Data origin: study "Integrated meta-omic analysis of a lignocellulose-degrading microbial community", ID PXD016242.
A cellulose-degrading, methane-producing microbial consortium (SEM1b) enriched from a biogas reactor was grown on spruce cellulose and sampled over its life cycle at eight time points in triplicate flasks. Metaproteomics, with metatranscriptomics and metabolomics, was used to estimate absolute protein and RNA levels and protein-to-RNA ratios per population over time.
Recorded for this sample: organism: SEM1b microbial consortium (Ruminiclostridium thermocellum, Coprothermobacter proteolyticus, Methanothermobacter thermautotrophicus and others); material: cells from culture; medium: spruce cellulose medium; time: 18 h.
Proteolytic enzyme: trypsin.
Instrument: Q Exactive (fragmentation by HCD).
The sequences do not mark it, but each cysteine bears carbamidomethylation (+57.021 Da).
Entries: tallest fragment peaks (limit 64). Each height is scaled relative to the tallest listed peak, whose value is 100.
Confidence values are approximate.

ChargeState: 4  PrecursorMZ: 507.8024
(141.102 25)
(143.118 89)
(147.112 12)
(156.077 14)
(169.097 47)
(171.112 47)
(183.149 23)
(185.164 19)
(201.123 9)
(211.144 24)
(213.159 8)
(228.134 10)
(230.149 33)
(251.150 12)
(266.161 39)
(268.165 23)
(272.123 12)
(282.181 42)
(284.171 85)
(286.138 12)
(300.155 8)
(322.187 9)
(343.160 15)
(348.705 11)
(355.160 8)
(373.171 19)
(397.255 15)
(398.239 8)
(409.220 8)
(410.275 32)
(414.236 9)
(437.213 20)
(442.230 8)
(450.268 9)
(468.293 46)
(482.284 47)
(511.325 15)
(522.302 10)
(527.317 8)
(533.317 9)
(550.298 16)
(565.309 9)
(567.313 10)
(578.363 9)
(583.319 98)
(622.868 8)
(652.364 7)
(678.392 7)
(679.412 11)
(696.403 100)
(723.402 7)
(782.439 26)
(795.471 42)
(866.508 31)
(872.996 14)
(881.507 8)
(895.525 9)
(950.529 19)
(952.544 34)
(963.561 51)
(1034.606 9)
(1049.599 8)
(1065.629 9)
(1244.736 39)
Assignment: LGIGDVTKPLAPAVIDALHK (0.99)
Modifications: none; Formula: C93H158N24O26; Calculated mass: 2027.1779 Da; Precursor error: +1.3 ppm; Intensity explained: 85%; Cleavages seen: 14 of 19; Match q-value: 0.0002; Source protein: LL-diaminopimelate aminotransferase (dapL, A3DK17); Protein positions: 39-58; Protein's organism: Acetivibrio thermocellus; Neutral mass: 2027.180 Da; Stretches of unproven order: L1-G2, G4-K8
Labelled peaks: {"y6": 696.403, "y5": 583.319, "a2": 143.118, "y2": 284.171, "y9": 963.561, "AP internal": 169.097, "b2": 171.112, "y9++": 482.284, "y4": 468.293, "PLA internal": 282.181, "y7": 795.471, "y2-H2O": 266.161, "y12": 1244.736, "TK internal": 230.149, "KPLA internal": 410.275, "y8": 866.508, "AP-CO internal": 141.102, "PL internal": 211.144, "PL-CO internal": 183.149, "PAV internal": 268.165, "DALH internal": 437.213, "GDVT internal": 373.171, "VI-CO internal": 185.164, "y3": 397.255, "GIGD internal": 343.160, "y17++": 872.996, "LH internal": 251.150, "IGD internal": 286.138, "y1": 147.112, "GDV internal": 272.123, "y6++": 348.705, "GIG internal": 228.134, "PAVIDA internal": 567.313, "PLAPA internal": 450.268, "ALH internal": 322.187, "b11++": 533.317, "b11": 1065.629, "VT internal": 201.123, "y10": 1034.606, "y5-H2O": 565.309, "IDA internal": 300.155, "y12++": 622.868, "y7++": 398.239, "VI internal": 213.159, "b9": 881.507, "y6-H2O": 678.392}